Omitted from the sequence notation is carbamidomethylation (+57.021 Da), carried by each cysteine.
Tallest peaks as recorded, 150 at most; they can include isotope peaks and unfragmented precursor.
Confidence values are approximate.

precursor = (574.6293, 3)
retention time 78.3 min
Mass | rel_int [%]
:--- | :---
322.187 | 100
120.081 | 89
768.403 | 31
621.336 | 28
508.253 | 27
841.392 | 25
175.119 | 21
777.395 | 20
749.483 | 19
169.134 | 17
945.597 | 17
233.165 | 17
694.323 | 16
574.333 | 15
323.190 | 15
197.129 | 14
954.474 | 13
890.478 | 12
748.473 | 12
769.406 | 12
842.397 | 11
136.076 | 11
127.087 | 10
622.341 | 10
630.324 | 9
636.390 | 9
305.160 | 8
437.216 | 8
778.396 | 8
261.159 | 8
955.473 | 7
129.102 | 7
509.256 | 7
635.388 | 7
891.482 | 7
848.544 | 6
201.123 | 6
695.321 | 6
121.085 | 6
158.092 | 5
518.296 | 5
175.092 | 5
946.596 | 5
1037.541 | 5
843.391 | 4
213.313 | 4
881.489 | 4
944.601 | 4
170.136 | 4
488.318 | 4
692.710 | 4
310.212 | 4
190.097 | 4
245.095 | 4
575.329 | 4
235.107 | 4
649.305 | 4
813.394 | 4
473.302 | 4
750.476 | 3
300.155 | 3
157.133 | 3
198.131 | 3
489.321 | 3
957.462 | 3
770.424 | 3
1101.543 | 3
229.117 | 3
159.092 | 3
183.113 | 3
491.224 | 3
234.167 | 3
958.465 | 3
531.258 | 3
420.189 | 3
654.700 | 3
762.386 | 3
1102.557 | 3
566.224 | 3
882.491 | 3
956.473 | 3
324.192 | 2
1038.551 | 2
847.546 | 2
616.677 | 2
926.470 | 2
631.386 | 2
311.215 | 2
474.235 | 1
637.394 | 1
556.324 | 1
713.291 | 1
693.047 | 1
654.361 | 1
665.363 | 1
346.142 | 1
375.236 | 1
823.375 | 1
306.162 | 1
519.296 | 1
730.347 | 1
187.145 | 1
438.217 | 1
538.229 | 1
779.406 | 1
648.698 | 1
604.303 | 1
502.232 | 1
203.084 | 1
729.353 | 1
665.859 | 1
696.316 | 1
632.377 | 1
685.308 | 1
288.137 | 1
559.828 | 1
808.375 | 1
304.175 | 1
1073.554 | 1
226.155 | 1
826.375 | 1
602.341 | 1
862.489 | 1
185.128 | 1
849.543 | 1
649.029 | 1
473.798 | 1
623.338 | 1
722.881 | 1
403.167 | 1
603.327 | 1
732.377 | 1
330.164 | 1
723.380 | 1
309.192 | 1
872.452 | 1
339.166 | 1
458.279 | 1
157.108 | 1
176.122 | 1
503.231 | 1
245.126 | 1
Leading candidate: KPM(+15.99)TGYFLFLADFR (confident, 99%)
PTMs: oxidation on M3
Elemental formula: C83H120N18O20S
Theoretical neutral mass: 1720.8647 Da
Error: +0.8 ppm
Matched intensity: 68%
Fragment annotation: 175.12 (y1), 322.19 (y2), 437.22 (y3), 508.25 (y4), 621.34 (y5), 768.40 (y6), 881.49 (y7), 226.16 (b2), 474.24 (b4), 531.26 (b5), 694.32 (b6), 841.39 (b7), 954.47 (b8), 1101.54 (b9), 157.11 (y1-H2O), 158.09 (y1-NH3), 304.18 (y2-H2O), 305.16 (y2-NH3), 420.19 (y3-NH3), 491.22 (y4-NH3), 603.33 (y5-H2O), 604.30 (y5-NH3), 309.19 (b3-CH4SO), 630.32 (b6-CH4SO), 777.40 (b7-CH4SO), 823.38 (b7-H2O), 890.48 (b8-CH4SO), 1037.54 (b9-CH4SO), 813.39 (a7), 1073.55 (a9), 157.13 (internal LA-CO), 185.13 (internal LA), 233.17 (internal FL-CO), 245.10 (internal PM(+15.99)), 261.16 (internal FL), 300.16 (internal LAD), 346.14 (internal PM(+15.99)T), 403.17 (internal PM(+15.99)TG), 566.22 (internal PM(+15.99)TGY), 120.08 (immonium F), 136.08 (immonium Y), 121.09 (immonium F isotope), 176.12 (y1 isotope), 234.17 (internal FL-CO isotope), 306.16 (y2-NH3 isotope), 323.19 (y2 isotope), 324.19 (y2 2nd isotope), 438.22 (y3 isotope), 509.26 (y4 isotope), 622.34 (y5 isotope), 695.32 (b6 isotope), 769.41 (y6 isotope), 778.40 (b7-CH4SO isotope), 779.41 (b7-CH4SO 2nd isotope), 842.40 (b7 isotope), 882.49 (y7 isotope), 891.48 (b8-CH4SO isotope), 955.47 (b8 isotope), 956.47 (b8 2nd isotope), 1038.55 (b9-CH4SO isotope)

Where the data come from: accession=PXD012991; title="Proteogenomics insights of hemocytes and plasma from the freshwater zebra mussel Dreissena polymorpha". Species sampled: Dreissena polymorpha. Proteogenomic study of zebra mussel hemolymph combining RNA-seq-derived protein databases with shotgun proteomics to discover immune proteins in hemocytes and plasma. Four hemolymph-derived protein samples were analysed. Digest: trypsin. The measurements were made on Q Exactive.